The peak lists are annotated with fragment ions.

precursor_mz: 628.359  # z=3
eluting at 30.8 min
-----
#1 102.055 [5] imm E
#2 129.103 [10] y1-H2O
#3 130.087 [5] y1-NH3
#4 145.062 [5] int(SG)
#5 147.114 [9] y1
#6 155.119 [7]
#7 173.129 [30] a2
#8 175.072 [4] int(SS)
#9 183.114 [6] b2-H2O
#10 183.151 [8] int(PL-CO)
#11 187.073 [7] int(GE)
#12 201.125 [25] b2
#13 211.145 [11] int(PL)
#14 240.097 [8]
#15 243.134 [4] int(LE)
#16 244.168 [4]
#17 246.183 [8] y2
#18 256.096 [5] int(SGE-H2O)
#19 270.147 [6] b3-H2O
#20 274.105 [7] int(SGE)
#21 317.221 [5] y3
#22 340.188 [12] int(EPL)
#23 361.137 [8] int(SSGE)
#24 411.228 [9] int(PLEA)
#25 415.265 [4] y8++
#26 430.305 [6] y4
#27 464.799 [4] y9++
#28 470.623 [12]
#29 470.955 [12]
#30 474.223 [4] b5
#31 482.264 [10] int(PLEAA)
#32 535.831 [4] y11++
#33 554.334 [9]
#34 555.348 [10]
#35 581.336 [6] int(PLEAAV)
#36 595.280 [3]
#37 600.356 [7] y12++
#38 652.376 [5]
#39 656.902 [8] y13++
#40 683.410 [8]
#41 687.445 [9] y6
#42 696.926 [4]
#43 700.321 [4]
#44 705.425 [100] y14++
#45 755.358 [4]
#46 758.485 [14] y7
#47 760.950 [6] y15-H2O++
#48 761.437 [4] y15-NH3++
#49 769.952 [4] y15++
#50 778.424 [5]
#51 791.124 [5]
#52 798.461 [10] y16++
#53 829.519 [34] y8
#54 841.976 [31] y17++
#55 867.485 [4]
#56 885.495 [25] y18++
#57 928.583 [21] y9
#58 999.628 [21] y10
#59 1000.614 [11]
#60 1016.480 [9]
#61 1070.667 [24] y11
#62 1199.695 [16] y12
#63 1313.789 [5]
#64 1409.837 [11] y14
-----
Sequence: LSSGEPLEAAVAAEKLAVK, probability 99%
Modified residues: none; Elemental formula: C83H143N21O28; Monoisotopic mass: 1882.0411 Da; Bond coverage: 17 of 18; Precursor neutral mass: 1882.055 Da; Residues whose order the peaks leave open: E14-K15

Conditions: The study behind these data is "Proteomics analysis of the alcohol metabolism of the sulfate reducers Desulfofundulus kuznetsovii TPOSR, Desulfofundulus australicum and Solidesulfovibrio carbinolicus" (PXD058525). The sample: material: cells; genotype: wild type; treatment: electron donor: ethanol; dose: 20 mM; medium: sulfate basal medium with cobalt and vitamin B12; time: mid-exponential phase. The peptides come from proteins digested with trypsin. Instrument used: Orbitrap Exploris 480. Fragmentation used: HCD.